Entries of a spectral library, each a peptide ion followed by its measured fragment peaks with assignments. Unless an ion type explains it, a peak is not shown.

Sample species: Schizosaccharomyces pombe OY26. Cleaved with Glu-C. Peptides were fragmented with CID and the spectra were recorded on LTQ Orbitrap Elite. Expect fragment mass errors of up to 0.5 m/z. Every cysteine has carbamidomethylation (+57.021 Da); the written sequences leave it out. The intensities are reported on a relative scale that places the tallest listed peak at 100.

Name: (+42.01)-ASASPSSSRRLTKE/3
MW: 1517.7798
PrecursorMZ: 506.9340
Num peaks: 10
201.0 2 b_2
272.0 3 b_3
416.8 9 y_11 3+
463.5 20 y_13-H2O 3+
469.5 47 y_13 3+
581.1 68 y_10 2+
624.6 100 y_11 2+
630.1 5 b_7
660.1 37 y_12 2+
703.7 70 y_13 2+
Estimated confidence: almost certain, 99%

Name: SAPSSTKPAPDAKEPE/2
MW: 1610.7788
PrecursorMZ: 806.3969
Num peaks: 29
245.1 22 y_2
356.1 7 y_3-H2O
374.1 6 y_3
412.2 8 b_5-H2O
477.1 6 y_9 2+
502.3 10 y_4
513.2 7 b_6-H2O
573.3 24 y_5
574.3 7 y_5 13C
659.4 8 b_7
684.5 95 b_14 2+
718.5 15 y_14-H2O 2+
727.5 100 y_14 2+
809.4 8 b_9-H2O
827.5 9 b_9
953.5 66 y_9
954.4 23 y_9 13C
1039.6 40 b_11
1040.5 13 b_11 13C
1081.5 18 y_10
1110.5 11 b_12
1111.6 7 b_12 13C
1182.5 6 y_11
1238.6 34 b_13
1239.7 22 b_13 13C
1269.6 8 y_12
1349.7 38 b_14-H2O
1367.7 63 b_14
1368.7 37 b_14 13C
Estimated confidence: almost certain, 99%

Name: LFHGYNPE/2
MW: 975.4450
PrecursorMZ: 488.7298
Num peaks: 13
245.1 89 y_2
341.1 8 y_3-H2O
359.0 10 y_3
398.2 4 b_3
415.3 37 b_7 2+
455.3 4 b_4
618.3 14 b_5
619.4 5 b_5 13C
714.3 3 b_6-H2O
715.3 43 b_6-NH3
716.3 15 y_6
732.3 100 b_6
733.3 34 b_6 13C
Estimated confidence: almost certain, 99%

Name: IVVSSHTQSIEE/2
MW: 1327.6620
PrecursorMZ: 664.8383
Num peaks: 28
213.1 13 b_2
277.0 22 y_2
312.1 6 b_3
468.4 6 b_5-H2O
470.2 8 b_9 2+
477.1 15 y_4
559.0 16 y_10 2+
591.6 38 b_11 2+
623.4 6 b_6
834.5 7 b_8-H2O
852.5 34 b_8
853.5 16 b_8 13C
921.5 16 b_9-H2O
922.6 6 b_9-H2O 13C
930.4 7 y_8
939.4 29 b_9
940.5 12 b_9 13C
1017.4 21 y_9
1018.4 7 y_9 13C
1034.6 49 b_10-H2O
1035.6 19 b_10-H2O 13C
1052.6 100 b_10
1053.6 48 b_10 13C
1098.5 7 y_10-H2O
1116.5 38 y_10
1117.5 17 y_10 13C
1181.6 25 b_11
1182.6 14 b_11 13C
Estimated confidence: almost certain, 99%